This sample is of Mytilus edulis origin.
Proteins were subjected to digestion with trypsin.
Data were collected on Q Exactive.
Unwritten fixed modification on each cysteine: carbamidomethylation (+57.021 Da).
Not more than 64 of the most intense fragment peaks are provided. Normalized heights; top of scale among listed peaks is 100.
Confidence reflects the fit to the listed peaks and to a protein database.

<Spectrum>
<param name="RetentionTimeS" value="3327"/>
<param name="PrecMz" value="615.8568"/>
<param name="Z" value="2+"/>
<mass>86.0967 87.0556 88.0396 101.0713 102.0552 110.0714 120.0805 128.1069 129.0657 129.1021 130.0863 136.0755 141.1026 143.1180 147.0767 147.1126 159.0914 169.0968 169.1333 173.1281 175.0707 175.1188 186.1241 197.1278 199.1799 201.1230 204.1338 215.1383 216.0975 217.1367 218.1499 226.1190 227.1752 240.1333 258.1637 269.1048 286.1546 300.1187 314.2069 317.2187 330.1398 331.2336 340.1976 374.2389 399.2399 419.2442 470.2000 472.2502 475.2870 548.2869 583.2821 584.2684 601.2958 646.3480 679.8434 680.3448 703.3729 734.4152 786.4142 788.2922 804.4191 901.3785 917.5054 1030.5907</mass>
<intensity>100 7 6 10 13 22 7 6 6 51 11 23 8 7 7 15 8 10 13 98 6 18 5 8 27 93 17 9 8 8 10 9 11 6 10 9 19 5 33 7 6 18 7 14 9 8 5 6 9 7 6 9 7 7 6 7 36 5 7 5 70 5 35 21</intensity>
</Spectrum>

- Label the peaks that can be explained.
  86.0967 [imm(L/I)], 87.0556 [imm(N)], 129.1021 [y_1-H2O], 130.0863 [y_1-NH3], 147.1126 [y_1], 173.1281 [a_2], 186.1241 [y_2-H2O], 197.1278 [int IT-H2O], 199.1799 [int II-CO], 201.1230 [b_2], 204.1338 [y_2], 215.1383 [int IT], 216.0975 [int NT], 227.1752 [int II], 314.2069 [b_3], 317.2187 [y_3], 330.1398 [int TGGN], 374.2389 [y_4], 475.2870 [y_5], 646.3480 [y_7], 703.3729 [y_8], 786.4142 [y_9-H2O], 804.4191 [y_9], 917.5054 [y_10], 1030.5907 [y_11]

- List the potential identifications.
  TVIITGGNTGIGK
Estimated confidence: near certain

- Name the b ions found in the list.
  b2 and b3.